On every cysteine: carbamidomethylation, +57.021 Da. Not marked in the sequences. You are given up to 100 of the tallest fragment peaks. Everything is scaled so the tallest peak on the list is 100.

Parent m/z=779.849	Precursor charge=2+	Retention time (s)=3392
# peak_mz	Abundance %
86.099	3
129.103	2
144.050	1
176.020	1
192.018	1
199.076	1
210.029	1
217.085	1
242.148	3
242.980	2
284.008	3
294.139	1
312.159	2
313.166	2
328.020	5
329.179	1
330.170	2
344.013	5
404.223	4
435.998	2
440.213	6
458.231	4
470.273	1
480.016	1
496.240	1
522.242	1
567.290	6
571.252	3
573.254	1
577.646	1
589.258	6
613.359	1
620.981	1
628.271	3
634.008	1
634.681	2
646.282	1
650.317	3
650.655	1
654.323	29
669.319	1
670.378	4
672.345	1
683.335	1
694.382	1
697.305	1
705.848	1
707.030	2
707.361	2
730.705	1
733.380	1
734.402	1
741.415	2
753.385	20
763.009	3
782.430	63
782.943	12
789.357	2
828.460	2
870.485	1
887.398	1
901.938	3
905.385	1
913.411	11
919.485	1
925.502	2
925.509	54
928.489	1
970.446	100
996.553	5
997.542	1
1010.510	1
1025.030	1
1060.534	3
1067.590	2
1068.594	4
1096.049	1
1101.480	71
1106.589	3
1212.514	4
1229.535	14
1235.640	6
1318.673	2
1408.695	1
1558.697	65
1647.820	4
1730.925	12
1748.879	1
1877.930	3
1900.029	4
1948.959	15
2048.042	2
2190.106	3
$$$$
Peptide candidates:
1. ESLQMGCVSYTQR, 99%
Elemental formula: C63H103N19O23S2; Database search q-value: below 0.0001; Order not fixed by the main ion series: E1-S2, T11-R13
Annotated peaks: {"y3": 404.223, "y4": 567.290, "y5": 654.323, "y6": 753.385, "y7": 913.411, "y8": 970.446, "y9": 1101.480, "y10": 1229.535, "b2": 217.085, "b3": 330.170, "b4": 458.231, "b5": 589.258, "b6": 646.282, "b8": 905.385, "y10-NH3": 1212.514, "b3-H2O": 312.159, "b4-H2O": 440.213, "b5-H2O": 571.252, "b6-H2O": 628.271, "precursor": 1558.697, "int. LQ": 242.148, "int. SLQ": 329.179, "immonium L/I": 86.099}

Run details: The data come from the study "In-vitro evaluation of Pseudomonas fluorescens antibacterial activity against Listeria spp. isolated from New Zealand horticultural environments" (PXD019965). Organism: Pseudomonas fluorescens. Experimental condition: material: cells; medium: BHI broth; time: 24 h growth; extract: whole-cell lysate, tryptic digest. enzyme=trypsin. The instrument was TripleTOF 6600.